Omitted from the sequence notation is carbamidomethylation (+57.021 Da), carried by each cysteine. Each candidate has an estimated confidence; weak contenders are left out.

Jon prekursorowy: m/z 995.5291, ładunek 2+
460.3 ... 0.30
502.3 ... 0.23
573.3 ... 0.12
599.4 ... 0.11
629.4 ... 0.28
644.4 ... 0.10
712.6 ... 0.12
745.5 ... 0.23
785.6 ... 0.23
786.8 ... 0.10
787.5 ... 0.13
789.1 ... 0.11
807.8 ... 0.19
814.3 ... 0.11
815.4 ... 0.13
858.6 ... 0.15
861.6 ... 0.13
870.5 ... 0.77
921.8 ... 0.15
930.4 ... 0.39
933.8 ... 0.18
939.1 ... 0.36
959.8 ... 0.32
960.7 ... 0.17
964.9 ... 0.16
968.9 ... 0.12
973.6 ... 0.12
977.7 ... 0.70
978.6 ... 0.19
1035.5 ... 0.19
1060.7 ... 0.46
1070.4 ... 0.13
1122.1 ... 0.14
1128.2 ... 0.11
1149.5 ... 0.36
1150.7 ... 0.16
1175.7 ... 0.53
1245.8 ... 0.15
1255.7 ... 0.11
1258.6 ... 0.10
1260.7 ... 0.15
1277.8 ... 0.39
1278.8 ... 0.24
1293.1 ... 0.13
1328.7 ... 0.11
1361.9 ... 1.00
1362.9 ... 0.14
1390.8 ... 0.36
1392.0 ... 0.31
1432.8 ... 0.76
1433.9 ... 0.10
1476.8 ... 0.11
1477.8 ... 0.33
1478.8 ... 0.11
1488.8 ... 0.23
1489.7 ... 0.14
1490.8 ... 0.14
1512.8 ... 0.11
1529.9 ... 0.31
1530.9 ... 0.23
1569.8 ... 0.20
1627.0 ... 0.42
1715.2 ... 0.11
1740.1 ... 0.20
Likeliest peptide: LHLGHAWDTTLQDIITR
Match confidence: confident, 99%
Bond coverage: 13 of 16 | Organism: Staphylococcus aureus | Residues whose order the peaks leave open: Q12-D13, T16-R17
Ion assignments: y4 = 502.3, y5-H2O = 599.4, b6 = 629.4, y6 = 745.5, y13²⁺ = 785.6, a7 = 787.5, y14²⁺ = 814.3, b7 = 815.4, y7 = 858.6, y15²⁺ = 870.5, b8 = 930.4, y16²⁺ = 939.1, y8 = 959.8, y8 iso1 = 960.7, y9 = 1060.7, y10 = 1175.7, b11 = 1245.8, y11 = 1361.9, y11 iso1 = 1362.9, y12 = 1432.8, y12 iso1 = 1433.9, b13 = 1488.8, b13 iso1 = 1489.7, y13 = 1569.8, y14 = 1627.0, b15 = 1715.2, y15 = 1740.1

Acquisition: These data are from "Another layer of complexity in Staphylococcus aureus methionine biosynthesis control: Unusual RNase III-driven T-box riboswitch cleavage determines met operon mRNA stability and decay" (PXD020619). organism=Staphylococcus aureus subsp. aureus str. Newman. Digestion of the proteins employed trypsin. Peptides were fragmented with CID. MS2 resolution: low (0.5 m/z tolerance).